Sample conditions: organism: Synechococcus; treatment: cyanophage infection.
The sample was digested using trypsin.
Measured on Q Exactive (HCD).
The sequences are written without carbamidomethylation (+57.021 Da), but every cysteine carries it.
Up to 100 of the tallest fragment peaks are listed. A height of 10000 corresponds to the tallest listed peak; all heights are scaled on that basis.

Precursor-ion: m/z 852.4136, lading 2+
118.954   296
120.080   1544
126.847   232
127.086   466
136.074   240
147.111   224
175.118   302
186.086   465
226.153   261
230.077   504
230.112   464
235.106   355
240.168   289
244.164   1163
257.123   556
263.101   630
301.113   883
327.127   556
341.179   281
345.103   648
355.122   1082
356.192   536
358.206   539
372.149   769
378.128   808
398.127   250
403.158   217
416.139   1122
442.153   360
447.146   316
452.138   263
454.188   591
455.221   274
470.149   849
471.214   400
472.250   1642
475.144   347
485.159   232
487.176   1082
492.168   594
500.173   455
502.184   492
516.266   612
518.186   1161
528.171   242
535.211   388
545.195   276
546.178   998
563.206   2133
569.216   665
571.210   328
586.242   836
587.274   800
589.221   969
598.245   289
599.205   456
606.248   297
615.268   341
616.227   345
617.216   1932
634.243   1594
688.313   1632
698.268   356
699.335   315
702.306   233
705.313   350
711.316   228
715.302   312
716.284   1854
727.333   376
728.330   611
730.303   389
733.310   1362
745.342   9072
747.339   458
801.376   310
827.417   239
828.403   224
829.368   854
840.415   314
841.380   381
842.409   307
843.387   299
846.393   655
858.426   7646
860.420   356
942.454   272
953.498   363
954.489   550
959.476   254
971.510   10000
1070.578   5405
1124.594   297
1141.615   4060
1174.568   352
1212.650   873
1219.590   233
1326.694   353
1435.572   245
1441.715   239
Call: none found